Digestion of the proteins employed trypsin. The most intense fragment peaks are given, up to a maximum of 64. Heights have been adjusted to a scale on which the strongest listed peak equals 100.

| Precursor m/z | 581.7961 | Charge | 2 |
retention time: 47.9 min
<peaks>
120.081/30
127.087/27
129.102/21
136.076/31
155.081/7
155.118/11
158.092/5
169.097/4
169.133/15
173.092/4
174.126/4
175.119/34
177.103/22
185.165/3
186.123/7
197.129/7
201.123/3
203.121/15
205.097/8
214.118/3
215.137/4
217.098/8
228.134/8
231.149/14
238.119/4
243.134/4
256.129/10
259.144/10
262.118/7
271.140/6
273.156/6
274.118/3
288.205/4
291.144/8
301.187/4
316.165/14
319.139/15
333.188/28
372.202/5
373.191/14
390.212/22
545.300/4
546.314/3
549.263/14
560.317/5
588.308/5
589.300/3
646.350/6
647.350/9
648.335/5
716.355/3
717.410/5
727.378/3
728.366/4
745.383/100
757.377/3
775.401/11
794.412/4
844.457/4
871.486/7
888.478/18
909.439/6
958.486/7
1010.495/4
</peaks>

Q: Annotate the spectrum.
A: 120.081 (imm(F)) | 158.092 (y1-NH3) | 169.133 (VP-CO internal) | 175.119 (y1) | 177.103 (a2) | 197.129 (VP internal) | 201.123 (VT internal) | 205.097 (b2) | 214.118 (GGV internal) | 262.118 (b3) | 291.144 (a4) | 316.165 (y3-NH3) | 319.139 (b4) | 333.188 (y3) | 373.191 (y7^2+) | 549.263 (y5) | 648.335 (y6) | 727.378 (y7-H2O) | 745.383 (y7) | 844.457 (y8)

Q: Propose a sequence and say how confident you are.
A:
1) GFGGVPVTDTGR | 99%

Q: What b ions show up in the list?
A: b2, b3 and b4.

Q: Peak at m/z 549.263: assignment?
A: m/z 549.263 is labelled y5, which refers to the last 5 residues (TDTGR), charge 1+.